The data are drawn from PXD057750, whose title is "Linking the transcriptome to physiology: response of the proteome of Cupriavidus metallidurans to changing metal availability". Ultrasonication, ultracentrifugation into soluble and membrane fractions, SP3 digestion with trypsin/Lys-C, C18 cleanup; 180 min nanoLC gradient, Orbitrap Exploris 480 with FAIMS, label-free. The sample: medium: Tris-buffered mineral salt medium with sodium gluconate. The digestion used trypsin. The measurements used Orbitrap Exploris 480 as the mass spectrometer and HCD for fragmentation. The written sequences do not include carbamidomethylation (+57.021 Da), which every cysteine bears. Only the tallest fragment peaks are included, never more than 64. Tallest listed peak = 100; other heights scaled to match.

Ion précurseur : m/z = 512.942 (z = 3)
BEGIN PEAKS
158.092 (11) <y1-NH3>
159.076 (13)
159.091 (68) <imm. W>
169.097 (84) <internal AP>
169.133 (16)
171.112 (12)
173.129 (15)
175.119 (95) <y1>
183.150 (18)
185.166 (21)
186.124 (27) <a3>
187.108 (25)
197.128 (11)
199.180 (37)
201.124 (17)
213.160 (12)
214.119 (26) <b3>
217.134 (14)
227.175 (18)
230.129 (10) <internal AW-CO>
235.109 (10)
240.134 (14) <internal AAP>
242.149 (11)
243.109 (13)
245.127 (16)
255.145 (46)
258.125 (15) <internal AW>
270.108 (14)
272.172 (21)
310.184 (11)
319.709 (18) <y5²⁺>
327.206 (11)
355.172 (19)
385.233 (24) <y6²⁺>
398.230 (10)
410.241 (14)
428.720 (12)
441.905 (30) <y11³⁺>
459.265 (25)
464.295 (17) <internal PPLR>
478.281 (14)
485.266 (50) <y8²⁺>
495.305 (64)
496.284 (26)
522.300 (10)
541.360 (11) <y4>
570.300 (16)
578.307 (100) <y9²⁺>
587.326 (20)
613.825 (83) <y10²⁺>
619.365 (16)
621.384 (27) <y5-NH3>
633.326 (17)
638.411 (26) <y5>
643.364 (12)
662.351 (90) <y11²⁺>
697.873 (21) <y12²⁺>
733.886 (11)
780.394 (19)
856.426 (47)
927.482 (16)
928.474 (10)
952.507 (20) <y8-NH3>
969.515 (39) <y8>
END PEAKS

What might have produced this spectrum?
AAAPAWAEMPPLRR
Match confidence: high